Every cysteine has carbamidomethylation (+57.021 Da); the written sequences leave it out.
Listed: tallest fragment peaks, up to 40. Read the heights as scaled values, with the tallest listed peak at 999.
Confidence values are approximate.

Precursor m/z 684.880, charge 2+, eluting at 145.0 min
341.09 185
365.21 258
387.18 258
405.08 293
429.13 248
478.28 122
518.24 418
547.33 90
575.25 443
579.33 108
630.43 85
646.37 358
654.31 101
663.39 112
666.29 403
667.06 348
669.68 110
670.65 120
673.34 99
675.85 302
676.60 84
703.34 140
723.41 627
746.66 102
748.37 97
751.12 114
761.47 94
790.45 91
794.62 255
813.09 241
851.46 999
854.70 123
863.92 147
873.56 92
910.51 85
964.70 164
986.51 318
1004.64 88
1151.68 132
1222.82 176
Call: [+43.0058]-ITFIGAGSTIFAK
Estimated confidence: 90%
Molecular formula: C64H101N15O18
Explained intensity: 71%
Cleavages seen: 10 of 12
From protein: Alpha-galactosidase (melA, O34645)
Protein positions: 4-16
Protein's organism: Bacillus subtilis
Precursor neutral mass: 1367.745 Da
Residues whose order the peaks leave open: I1-F3
Peak annotations: y3 at 365.21, b3-H2O at 387.18, b3 at 405.08, y4 at 478.28, b4 at 518.24, a5 at 547.33, b5 at 575.25, y5 at 579.33, b6 at 646.37, y6 at 666.29, prec-H2O++ at 675.85, b7 at 703.34, y7 at 723.41, b8 at 790.45, y8 at 794.62, y9 at 851.46, b9-H2O at 873.56, y10 at 964.70, b10-H2O at 986.51, b10 at 1004.64, b11 at 1151.68, b12 at 1222.82

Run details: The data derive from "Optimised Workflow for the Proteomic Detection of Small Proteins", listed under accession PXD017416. In terms of species, the sample is from Bacillus subtilis subsp. subtilis str. 168. The sample: strain: 168 trp+; material: cells; extract: Lys-C digest; method: LTQ Orbitrap Elite, CID. Precursor fragmentation: CID. Fragment m/z values are accurate only to about 0.5.